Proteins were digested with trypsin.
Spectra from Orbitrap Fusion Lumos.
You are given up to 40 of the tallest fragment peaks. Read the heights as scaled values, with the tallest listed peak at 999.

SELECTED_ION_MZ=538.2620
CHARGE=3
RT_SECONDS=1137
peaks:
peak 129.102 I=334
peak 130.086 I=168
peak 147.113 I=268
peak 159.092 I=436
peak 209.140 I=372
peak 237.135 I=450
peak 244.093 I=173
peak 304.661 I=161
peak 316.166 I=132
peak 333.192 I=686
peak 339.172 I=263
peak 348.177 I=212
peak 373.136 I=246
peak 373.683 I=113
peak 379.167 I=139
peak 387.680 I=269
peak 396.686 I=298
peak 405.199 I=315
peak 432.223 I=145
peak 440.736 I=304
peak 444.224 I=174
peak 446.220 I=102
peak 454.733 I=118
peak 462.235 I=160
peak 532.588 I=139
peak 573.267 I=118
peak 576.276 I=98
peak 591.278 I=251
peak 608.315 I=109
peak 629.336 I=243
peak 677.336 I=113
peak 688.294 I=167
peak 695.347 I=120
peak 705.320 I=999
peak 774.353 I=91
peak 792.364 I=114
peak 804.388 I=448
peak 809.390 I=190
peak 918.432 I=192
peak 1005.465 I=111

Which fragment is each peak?
147.113 y1 | 333.192 y2 | 462.235 y3 | 591.278 y4 | 705.320 y5 | 804.388 y6 | 918.432 y7 | 1005.465 y8 | 237.135 b2 | 608.315 b5 | 304.661 b5(2+) | 695.347 b6 | 348.177 b6(2+) | 809.390 b7 | 405.199 b7(2+) | 454.733 b8(2+) | 576.276 b10(2+) | 129.102 y1-H2O | 130.086 y1-NH3 | 316.166 y2-NH3 | 444.224 y3-H2O | 573.267 y4-H2O | 688.294 y5-NH3 | 677.336 b6-H2O | 339.172 b6-H2O(2+) | 792.364 b7-NH3 | 396.686 b7-NH3(2+) | 446.220 b8-NH3(2+) | 209.140 a2 | 532.588 p-NH3(3+) | 244.093 int(QD) | 373.136 int(NEE) | 159.092 immonium W

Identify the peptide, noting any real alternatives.
HVKQDSNVNEEWK
Estimated confidence: secure, 99%

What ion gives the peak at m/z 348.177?
m/z 348.177 corresponds to b6(2+), i.e. the first 6 residues (HVKQDS), charge 2+.